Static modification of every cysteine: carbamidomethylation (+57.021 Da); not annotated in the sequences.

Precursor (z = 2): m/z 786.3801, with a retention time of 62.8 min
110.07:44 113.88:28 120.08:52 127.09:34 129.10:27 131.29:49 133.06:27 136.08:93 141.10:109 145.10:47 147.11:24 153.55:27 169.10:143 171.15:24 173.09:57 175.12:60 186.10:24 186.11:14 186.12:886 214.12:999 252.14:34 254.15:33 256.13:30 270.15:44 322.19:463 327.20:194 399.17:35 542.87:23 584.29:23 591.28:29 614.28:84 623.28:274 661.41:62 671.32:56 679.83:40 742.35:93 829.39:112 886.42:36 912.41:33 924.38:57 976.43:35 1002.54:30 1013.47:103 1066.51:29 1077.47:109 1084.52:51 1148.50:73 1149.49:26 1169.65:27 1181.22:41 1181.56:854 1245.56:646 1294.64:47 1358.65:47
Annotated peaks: 175.12 y1 +R, 322.19 y2 +F, 584.29 y4 +FD, 671.32 y5 +S, 742.35 y6 +A, 829.39 y7 +S, 1077.47 y9 +TM[Oxidation], 1148.50 y10 +A, 1245.56 y11 +P, 623.28 y11^2, 1358.65 y12 +I, 679.83 y12^2, 214.12 b2 +NV, 327.20 b3 +I, 1013.47 y9-CH4SO, 1181.56 y11-CH4SO, 591.28 y11-CH4SO^2, 614.28 y11-H2O^2, 1294.64 y12-CH4SO, 186.12 a2, 141.10 int PA-CO, 145.10 int AT-CO, 169.10 int PA, 173.09 int AT, 252.14 int PAT-H2O, 270.15 int PAT, 120.08 imm(F)
Ranking:
1. NVIPATM[Oxidation]SASFDFR - 99%
Formula: C69H106N18O22S | Theoretical neutral mass: 1570.7450 Da | Bond coverage: 10 of 13 | Protein: Aminoacylase-1 (ACY1, Q03154) | Residues: 263-276 | Taxon: Homo sapiens | Observed mass: 1570.746 Da | Cleavage: one end was not made by the enzyme | Order not fixed by the main ion series: N1-V2, T6-M7, F11-D12

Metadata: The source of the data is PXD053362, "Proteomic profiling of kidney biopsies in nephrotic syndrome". Species sampled: Homo sapiens. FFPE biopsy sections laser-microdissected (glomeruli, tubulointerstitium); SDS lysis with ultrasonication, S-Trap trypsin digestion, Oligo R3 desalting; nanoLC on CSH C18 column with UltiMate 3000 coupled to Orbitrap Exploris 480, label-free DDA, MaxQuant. Sample details: material: laser-microdissected kidney biopsy tissue (FFPE); clinical group: idiopathic nephrotic syndrome. Enzyme used for proteolysis: trypsin. Recorded with HCD fragmentation (instrument: Orbitrap Exploris 480).